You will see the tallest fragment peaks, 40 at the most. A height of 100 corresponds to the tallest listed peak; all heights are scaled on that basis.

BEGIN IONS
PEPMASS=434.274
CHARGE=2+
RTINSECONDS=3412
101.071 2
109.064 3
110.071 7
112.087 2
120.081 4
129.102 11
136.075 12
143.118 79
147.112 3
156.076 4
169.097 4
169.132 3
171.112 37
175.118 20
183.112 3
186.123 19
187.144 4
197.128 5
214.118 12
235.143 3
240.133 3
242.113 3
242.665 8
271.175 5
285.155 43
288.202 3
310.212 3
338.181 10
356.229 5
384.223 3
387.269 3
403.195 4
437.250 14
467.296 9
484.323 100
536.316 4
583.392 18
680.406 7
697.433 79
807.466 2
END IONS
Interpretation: AVNVPVLR
P(correct): 99%
Calculated monoisotopic mass: 866.5338 Da
Share of listed intensity explained: 82%
Cleavages seen: 6 of 7
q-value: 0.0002
Protein match: indole-3-glycerol-phosphate synthase (AXG93_4625s1110, A0A176VV28)
Location: 161-168
Organism: Marchantia polymorpha
Residues whose order the peaks leave open: A1-V2
Peak assignments: 112.087 -> immonium R-NH3 | 143.118 -> a2 | 169.132 -> internal-VP-CO | 171.112 -> b2 | 175.118 -> y1 | 186.123 -> internal-VN-CO | 197.128 -> internal-VP | 214.118 -> internal-VN | 242.665 -> y4 2+ | 271.175 -> y2-NH3 | 285.155 -> b3 | 288.202 -> y2 | 310.212 -> internal-PVL | 356.229 -> a4 | 384.223 -> b4 | 387.269 -> y3 | 467.296 -> y4-NH3 | 484.323 -> y4 | 583.392 -> y5 | 680.406 -> y6-NH3 | 697.433 -> y6

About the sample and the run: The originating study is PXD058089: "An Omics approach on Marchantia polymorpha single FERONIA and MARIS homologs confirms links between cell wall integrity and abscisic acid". This one is from Marchantia polymorpha. Protease: trypsin. Precursors were fragmented using HCD; instrument: Q Exactive Plus.